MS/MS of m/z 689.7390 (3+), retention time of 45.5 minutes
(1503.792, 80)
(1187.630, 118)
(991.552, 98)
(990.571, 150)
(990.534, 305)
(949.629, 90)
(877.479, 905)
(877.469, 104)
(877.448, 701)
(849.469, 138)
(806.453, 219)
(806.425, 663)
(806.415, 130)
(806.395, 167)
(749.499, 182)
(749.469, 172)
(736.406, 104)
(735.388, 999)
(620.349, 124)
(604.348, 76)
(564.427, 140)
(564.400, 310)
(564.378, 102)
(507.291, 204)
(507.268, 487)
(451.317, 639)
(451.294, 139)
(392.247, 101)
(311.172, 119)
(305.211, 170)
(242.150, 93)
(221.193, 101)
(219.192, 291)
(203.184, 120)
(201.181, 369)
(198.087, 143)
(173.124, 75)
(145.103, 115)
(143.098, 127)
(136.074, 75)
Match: (+304.21)-SDIDAALQSLNALK(+304.21) [confident, 99%]
Molecular formula: C76[13C]14H155N23[15N]2O29 | Calculated monoisotopic mass: 2066.1833 Da | Mass error: +5.7 ppm | Explained intensity: 47% | Bonds covered: 10 of 13 | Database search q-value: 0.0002 | Protein's organism: Arachis hypogaea | Precursor neutral mass: 2066.195 Da | Order not fixed by the main ion series: Q8-L10, N11-A12
Fragment ions: [(451.32, "y1+"), (564.40, "y2+"), (749.47, "y4+"), (392.25, "b1+"), (507.27, "b2+"), (620.35, "b3+"), (735.39, "b4+"), (806.42, "b5+"), (877.45, "b6+"), (990.53, "b7+"), (1503.79, "b12+"), (1187.63, "b9-H2O+"), (242.15, "LQ internal"), (305.21, "whole tag")]

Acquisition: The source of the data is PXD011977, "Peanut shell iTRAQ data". The sample is from Arachis hypogaea. Conditions of this sample: run type: fraction series; material: shell; extract: high-pH reversed-phase peptide fraction; itraq channels: mixed treatment conditions. Digested with trypsin. MS instrument: TripleTOF 5600.